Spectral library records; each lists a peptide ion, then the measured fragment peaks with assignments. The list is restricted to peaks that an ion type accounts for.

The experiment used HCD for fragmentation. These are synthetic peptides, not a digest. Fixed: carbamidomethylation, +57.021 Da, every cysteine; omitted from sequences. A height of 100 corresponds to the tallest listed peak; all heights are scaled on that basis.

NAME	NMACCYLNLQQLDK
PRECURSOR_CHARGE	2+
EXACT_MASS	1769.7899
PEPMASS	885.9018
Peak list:
101.07 / 10 imm Q
104.05 / 10 imm M
129.10 / 52 y1-H2O
130.09 / 25 y1-NH3
133.04 / 23 imm C(cam)
136.08 / 24 imm Y
147.11 / 51 y1
218.10 / 60 a2
229.06 / 30 b2-NH3
246.09 / 100 b2
262.14 / 25 y2
299.11 / 8 b3-H2O
300.10 / 28 b3-NH3
317.13 / 49 b3
357.18 / 12 int(QLD)
370.21 / 16 int(LQQ)
375.22 / 25 y3
391.20 / 14 int(YLN)
392.11 / 11 int(ACC)
484.25 / 8 int(NLQQ)
485.27 / 9 y4-H2O
486.25 / 27 y4-NH3
503.28 / 30 y4
613.33 / 12 y5-H2O
614.32 / 23 y5-NH3
631.34 / 24 y5
744.43 / 22 y6
841.45 / 10 y7-NH3
858.46 / 22 y7
971.55 / 23 y8
1134.61 / 12 y9
1294.66 / 12 y10
Probability correct: 99%

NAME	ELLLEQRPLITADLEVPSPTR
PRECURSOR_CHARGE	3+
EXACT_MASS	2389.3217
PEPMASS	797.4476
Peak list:
173.09 / 3 int(TA)
175.12 / 8 y1
183.15 / 3 int(PL-CO)
185.09 / 3 int(PS)
197.13 / 8 int(VP)
199.18 / 4 int(LL-CO)
201.12 / 6 int(DL-CO)
211.14 / 3 int(PL)
215.14 / 41 a2
225.12 / 7 b2-H2O
227.18 / 5 int(LL)
229.12 / 4 int(DL)
243.13 / 43 b2
279.16 / 9 y5 2+
288.12 / 10 int(TAD)
338.21 / 9 b3-H2O
356.22 / 11 b3
358.16 / 3 int(DLE)
373.22 / 9 y3
401.20 / 3 int(ITAD)
414.21 / 3 int(EQR)
432.75 / 2 b7-H2O 2+
441.31 / 2 a4
443.23 / 2 y4-NH3
451.29 / 3 b4-H2O
460.25 / 5 y4
469.30 / 2 b4
527.29 / 4 int(LEQR)
539.29 / 5 y5-H2O
540.28 / 9 y5-NH3
546.82 / 2 b9 2+
557.30 / 100 y5
656.37 / 37 y6
785.41 / 29 y7
832.96 / 2 y15 2+
864.49 / 4 b7-H2O
882.51 / 6 b7
888.00 / 2 y16-H2O 2+
888.49 / 4 y16-NH3 2+
897.00 / 13 y16 2+
898.50 / 18 y8
952.52 / 4 y17-H2O 2+
953.01 / 3 y17-NH3 2+
961.52 / 18 y17 2+
1009.06 / 2 y18-H2O 2+
1009.56 / 4 b18 2+
1013.53 / 15 y9
1018.06 / 27 y18 2+
1064.65 / 3 a9
1074.61 / 20 y19 2+
1084.57 / 7 y10
1092.64 / 7 b9
1177.73 / 4 a10
1185.61 / 9 y11
1187.71 / 4 b10-H2O
1205.72 / 7 b10
1298.69 / 2 y12
1306.76 / 2 b11
1474.82 / 5 b13-H2O
1492.84 / 10 b13
1508.84 / 4 y14
Probability correct: 99%